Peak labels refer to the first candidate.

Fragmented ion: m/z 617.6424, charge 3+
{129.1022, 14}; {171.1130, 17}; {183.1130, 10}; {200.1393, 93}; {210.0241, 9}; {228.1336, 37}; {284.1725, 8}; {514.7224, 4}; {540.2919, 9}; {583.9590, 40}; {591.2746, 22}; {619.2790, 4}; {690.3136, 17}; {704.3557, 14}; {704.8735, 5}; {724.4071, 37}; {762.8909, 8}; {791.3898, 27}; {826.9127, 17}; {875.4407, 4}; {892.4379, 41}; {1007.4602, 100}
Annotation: 284.1725 -> y2 | 540.2919 -> y5 | 724.4071 -> y7 | 704.8735 -> y12^2 | 826.9127 -> y14^2 | 875.4407 -> y15^2 | 583.9590 -> y15^3 | 514.7224 -> b8^2 | 129.1022 -> y1-H2O | 591.2746 -> b10-NH3^2 | 171.1130 -> a2
Candidates, best first: {"TPEDQRDWVAINAAHK": "90%"}
Modifications: none
Theoretical neutral mass: 1849.9071 Da
Precursor error: -0.9 ppm
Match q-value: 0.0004
From protein: Glutathione S-transferase reducing arsenate to arsenite (gstB, Q88LN5)
Residues: 119-134
Order taken from the database: E3-D4, Q5-W8, A10-I11, N12-A14, H15-K16

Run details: The specimen is from Pseudomonas putida KT2440. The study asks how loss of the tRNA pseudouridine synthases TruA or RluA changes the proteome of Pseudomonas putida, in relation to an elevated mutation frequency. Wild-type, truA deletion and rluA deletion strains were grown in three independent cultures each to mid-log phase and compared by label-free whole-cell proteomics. Sample conditions: strain: PaW85 (KT2440 isogenic); material: whole cells; genotype: rluA deletion; medium: M9 glucose + casamino acids; time: mid-log phase. Cleavage enzyme: trypsin. Recorded on LTQ Orbitrap XL.